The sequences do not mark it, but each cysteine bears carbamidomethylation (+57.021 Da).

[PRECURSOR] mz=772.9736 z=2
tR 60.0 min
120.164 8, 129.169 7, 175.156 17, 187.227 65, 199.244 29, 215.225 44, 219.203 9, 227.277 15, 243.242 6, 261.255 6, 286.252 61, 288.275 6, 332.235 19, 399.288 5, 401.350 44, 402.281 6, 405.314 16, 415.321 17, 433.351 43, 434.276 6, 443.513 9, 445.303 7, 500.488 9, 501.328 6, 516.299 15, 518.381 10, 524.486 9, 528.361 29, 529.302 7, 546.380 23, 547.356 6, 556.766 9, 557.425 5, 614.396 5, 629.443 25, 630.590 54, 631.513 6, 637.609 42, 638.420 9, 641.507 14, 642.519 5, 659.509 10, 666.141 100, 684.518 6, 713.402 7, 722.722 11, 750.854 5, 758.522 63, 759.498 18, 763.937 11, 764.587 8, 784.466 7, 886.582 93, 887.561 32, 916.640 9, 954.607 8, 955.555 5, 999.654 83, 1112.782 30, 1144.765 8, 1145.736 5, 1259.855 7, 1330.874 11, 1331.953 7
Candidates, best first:
  TIAFLLKELDILR, probability 0.60
  something else, probability 0.40
Precursor neutral mass: 1543.933 Da
Interpreted peaks: no assignments

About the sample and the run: Recorded for this sample: run type: standard. Fragmentation was done with HCD. Origin: chemical peptide synthesis.